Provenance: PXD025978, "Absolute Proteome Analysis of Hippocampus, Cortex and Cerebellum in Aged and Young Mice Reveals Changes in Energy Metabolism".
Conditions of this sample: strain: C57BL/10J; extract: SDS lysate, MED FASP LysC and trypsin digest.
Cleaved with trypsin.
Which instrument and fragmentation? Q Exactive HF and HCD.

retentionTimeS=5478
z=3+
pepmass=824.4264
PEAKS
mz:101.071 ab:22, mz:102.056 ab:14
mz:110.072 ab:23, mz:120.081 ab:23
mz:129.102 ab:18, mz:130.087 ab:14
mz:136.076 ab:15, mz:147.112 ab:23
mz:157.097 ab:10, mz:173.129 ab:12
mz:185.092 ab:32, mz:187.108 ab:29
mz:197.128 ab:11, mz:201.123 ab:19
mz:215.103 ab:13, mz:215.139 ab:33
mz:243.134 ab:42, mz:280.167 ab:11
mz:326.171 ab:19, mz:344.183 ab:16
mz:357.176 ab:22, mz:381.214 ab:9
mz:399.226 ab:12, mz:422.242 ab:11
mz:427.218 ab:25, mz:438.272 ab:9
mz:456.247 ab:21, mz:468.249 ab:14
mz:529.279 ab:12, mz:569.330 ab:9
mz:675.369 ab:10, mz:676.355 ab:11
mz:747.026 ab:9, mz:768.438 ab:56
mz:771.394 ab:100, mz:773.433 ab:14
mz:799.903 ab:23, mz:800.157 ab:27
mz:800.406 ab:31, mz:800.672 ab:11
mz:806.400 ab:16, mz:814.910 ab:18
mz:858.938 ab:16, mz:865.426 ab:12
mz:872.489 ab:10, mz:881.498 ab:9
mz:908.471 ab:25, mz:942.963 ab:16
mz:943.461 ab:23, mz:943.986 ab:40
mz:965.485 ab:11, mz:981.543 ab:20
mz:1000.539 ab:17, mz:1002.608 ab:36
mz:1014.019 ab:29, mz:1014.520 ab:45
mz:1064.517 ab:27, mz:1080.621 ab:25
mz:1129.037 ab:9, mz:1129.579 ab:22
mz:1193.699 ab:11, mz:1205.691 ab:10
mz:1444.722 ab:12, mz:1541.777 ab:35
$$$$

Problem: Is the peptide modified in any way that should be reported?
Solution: No, nothing to report.

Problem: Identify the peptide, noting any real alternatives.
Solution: LETTPSITSPPENTMVTHLFQK [high, 99%]

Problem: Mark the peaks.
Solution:
  771.394 y13^2
  1014.520 y18^2 isotope
  243.134 b2
  1541.777 y13
  215.139 a2
  1014.019 y18^2
  427.218 b4-18
  147.112 y1
  120.081 Imm-F
  110.072 Imm-H
  101.071 Imm-Q
  326.171 b3-18
  129.102 y1-18
  814.910 y14^2
  344.183 b3
  806.400 y14-17^2
  773.433 y6
  102.056 Imm-E
  130.087 y1-17
  1444.722 y12
  399.226 int. TPSI
  865.426 y15^2
  965.485 y17^2
  422.242 y3
  872.489 y7

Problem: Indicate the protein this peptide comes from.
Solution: Serine/threonine-protein phosphatase 6 regulatory subunit 2 (Ppp6r2, Q8R3Q2), residues 430 to 451.

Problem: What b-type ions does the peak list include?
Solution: b2 and b3.

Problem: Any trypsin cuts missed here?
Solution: None.

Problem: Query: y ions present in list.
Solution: y1, y3, y6, y7, y12, y13, y14, y15, y17 and y18.